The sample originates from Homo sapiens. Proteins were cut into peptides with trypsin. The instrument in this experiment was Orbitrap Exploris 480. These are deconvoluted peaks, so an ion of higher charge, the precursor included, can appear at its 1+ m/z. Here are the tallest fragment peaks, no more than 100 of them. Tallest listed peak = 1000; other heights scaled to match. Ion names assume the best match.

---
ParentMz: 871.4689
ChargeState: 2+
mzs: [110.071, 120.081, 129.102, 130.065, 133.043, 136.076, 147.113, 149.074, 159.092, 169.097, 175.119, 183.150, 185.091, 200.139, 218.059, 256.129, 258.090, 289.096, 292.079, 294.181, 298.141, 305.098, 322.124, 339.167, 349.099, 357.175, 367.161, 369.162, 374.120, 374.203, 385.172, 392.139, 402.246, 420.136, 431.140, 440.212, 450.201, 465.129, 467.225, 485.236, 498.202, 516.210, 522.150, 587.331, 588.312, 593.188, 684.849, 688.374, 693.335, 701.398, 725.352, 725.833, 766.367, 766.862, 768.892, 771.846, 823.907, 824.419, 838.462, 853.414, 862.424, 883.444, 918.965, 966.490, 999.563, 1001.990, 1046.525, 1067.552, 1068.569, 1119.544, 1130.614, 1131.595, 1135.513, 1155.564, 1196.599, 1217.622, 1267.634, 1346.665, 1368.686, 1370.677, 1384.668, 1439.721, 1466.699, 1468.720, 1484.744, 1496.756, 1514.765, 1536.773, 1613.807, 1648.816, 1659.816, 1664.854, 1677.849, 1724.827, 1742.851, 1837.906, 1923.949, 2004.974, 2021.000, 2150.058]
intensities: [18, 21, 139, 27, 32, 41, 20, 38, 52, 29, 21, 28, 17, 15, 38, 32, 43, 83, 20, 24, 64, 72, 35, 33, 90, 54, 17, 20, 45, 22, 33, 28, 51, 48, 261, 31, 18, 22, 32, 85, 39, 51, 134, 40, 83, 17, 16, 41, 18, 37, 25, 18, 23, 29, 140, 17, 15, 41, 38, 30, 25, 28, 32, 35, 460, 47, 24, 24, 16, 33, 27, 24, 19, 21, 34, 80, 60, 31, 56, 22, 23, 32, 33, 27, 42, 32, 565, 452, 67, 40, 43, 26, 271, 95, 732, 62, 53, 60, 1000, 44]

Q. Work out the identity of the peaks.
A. {"y1": 175.119, "y5": 587.331, "y6": 688.374, "y9": 999.563, "y10": 1130.614, "y11": 1217.622, "y12": 1346.665, "y14": 1514.765, "y15": 1613.807, "y14-H2O": 1496.756, "b7-H2O": 725.352, "immonium F": 120.081}

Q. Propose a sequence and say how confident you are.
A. KVPAESMPTLTPAFPR (almost certain, 99%)

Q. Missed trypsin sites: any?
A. It contains 1, located after K1.